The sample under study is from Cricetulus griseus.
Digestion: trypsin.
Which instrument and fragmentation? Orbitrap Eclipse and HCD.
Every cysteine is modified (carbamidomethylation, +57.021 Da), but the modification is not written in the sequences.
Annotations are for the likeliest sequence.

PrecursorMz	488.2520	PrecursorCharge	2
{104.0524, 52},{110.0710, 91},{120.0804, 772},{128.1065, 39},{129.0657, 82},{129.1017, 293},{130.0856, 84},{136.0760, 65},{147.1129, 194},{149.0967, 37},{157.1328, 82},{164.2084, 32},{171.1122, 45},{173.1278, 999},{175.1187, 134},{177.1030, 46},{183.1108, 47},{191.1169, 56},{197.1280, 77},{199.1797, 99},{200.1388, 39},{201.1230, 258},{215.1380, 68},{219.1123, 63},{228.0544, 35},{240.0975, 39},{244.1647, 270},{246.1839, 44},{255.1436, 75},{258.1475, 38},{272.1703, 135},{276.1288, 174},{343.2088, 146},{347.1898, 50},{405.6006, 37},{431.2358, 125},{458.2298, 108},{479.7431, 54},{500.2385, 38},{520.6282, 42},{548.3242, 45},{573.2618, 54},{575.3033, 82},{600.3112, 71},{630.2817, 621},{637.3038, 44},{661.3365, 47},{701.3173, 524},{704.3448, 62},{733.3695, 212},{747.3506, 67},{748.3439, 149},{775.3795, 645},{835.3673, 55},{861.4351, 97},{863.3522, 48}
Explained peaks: 129.1017 -> y1-H2O; 130.0856 -> y1-NH3; 147.1129 -> y1; 173.1278 -> a2; 183.1108 -> b2-H2O; 201.1230 -> b2; 244.1647 -> a3; 258.1475 -> y2-H2O; 347.1898 -> y3; 479.7431 -> parent-NH3++; 575.3033 -> y5; 704.3448 -> y6; 775.3795 -> y7
Plausible peptides: {"TVAELDAEK": "very strong, 99%"}
Modified residues: none
Molecular formula: C41H70N10O17
Calculated monoisotopic mass: 974.4920 Da
Precursor error: -2.7 ppm
Share of listed intensity explained: 38%
Precursor neutral mass: 974.489 Da